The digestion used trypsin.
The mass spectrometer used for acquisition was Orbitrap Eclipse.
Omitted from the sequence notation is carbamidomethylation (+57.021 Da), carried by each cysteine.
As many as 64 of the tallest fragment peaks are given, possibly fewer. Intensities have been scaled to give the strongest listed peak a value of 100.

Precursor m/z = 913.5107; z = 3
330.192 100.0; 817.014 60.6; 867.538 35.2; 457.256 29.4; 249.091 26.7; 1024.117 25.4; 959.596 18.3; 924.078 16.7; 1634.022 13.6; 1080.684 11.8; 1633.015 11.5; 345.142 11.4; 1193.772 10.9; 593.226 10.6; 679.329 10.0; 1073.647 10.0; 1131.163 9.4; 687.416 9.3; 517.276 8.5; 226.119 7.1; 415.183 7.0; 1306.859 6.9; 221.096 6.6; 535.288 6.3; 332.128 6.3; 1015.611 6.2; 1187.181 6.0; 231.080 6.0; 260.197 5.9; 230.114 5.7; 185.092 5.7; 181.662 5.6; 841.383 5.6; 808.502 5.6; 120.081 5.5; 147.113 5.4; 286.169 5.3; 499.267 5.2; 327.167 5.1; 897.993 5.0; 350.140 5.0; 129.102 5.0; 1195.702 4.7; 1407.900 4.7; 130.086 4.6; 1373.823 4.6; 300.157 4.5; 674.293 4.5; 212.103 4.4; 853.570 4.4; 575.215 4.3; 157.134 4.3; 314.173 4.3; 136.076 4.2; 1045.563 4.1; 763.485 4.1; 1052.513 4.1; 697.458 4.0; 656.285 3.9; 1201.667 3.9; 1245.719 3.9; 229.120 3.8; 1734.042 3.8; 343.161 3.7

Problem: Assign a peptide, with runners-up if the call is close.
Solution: M(ox)TTQDVEAITPQTLINIRPVVAAIK
Reliability: secure

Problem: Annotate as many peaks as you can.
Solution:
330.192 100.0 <unassigned>; 817.014 60.6 <y15²⁺>; 867.538 35.2 <y16²⁺>; 457.256 29.4 <unassigned>; 249.091 26.7 <b2>; 1024.117 25.4 <y19²⁺>; 959.596 18.3 <y18²⁺>; 924.078 16.7 <y17²⁺>; 1634.022 13.6 <y15 M+1>; 1080.684 11.8 <y10>; 1633.015 11.5 <y15>; 345.142 11.4 <TQD internal>; 1193.772 10.9 <y11>; 593.226 10.6 <b5>; 679.329 10.0 <unassigned>; 1073.647 10.0 <y20²⁺>; 1131.163 9.4 <y21²⁺>; 687.416 9.3 <unassigned>; 517.276 8.5 <unassigned>; 226.119 7.1 <PQ internal>; 415.183 7.0 <DVEA internal>; 1306.859 6.9 <y12>; 221.096 6.6 <a2>; 535.288 6.3 <unassigned>; 332.128 6.3 <b3-H2O>; 1015.611 6.2 <y19-NH3²⁺>; 1187.181 6.0 <unassigned>; 231.080 6.0 <b2-H2O>; 260.197 5.9 <y2>; 230.114 5.7 <TQ internal>; 185.092 5.7 <b2-CH4SO>; 181.662 5.6 <unassigned>; 841.383 5.6 <unassigned>; 808.502 5.6 <y15-NH3²⁺>; 120.081 5.5 <unassigned>; 147.113 5.4 <y1>; 286.169 5.3 <unassigned>; 499.267 5.2 <unassigned>; 327.167 5.1 <TPQ internal>; 897.993 5.0 <unassigned>; 350.140 5.0 <b3>; 129.102 5.0 <y1-H2O>; 1195.702 4.7 <unassigned>; 1407.900 4.7 <y13>; 130.086 4.6 <y1-NH3>; 1373.823 4.6 <unassigned>; 300.157 4.5 <VEA internal>; 674.293 4.5 <unassigned>; 212.103 4.4 <TQ-H2O internal>; 853.570 4.4 <y8>; 575.215 4.3 <b5-H2O>; 157.134 4.3 <unassigned>; 314.173 4.3 <EAI internal>; 136.076 4.2 <unassigned>; 1045.563 4.1 <unassigned>; 763.485 4.1 <unassigned>; 1052.513 4.1 <unassigned>; 697.458 4.0 <y7>; 656.285 3.9 <unassigned>; 1201.667 3.9 <unassigned>; 1245.719 3.9 <y23²⁺>; 229.120 3.8 <VE internal>; 1734.042 3.8 <y16>; 343.161 3.7 <QDV internal>

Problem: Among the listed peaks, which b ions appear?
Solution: b2, b3 and b5.

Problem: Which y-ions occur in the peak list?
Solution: y1, y2, y7, y8, y10, y11, y12, y13, y15, y16, y17, y18, y19, y20, y21 and y23.

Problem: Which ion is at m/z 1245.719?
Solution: m/z 1245.719: y23²⁺, the last 23 residues (TQDVEAITPQTLINIRPVVAAIK), charge 2+.

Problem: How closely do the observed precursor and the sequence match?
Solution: The error is +2.0 ppm relative to the theoretical m/z of 913.5089.